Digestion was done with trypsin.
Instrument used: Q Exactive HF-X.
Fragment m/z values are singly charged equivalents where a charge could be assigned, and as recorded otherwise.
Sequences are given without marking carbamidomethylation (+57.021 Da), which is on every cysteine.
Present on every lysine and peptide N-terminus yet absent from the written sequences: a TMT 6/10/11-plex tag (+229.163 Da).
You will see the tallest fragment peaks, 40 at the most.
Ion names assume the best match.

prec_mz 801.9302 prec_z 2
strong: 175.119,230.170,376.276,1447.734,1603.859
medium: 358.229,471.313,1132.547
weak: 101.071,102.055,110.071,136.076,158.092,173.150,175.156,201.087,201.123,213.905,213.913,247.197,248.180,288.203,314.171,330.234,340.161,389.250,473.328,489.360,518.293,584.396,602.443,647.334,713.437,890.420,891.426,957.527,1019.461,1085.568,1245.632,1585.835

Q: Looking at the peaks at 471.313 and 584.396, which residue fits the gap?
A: The match is leucine or isoleucine (L/I): gap 113.083, residue mass 113.084.

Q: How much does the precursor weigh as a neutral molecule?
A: Using (m/z − 1.00728) × 2, the mass is 1601.846 Da.

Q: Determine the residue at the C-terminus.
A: Arginine, symbol R.

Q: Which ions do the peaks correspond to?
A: 175.119 is y1 | 288.203 is y2 | 389.250 is y3 | 518.293 is y4 | 647.334 is y5 | 890.420 is y8 | 1019.461 is y9 | 1132.547 is y10 | 1245.632 is y11 | 358.229 is b1 | 471.313 is b2 | 584.396 is b3 | 713.437 is b4 | 1085.568 is b8 | 158.092 is y1-NH3 | 330.234 is a1 | 101.071 is imm Q | 102.055 is imm E | 230.170 is whole tag

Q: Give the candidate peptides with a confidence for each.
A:
1. QLLEGGEEETLR	0.99

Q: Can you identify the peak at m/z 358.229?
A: That's b1 at m/z 358.229, in other words the first residue (Q), charge 1+.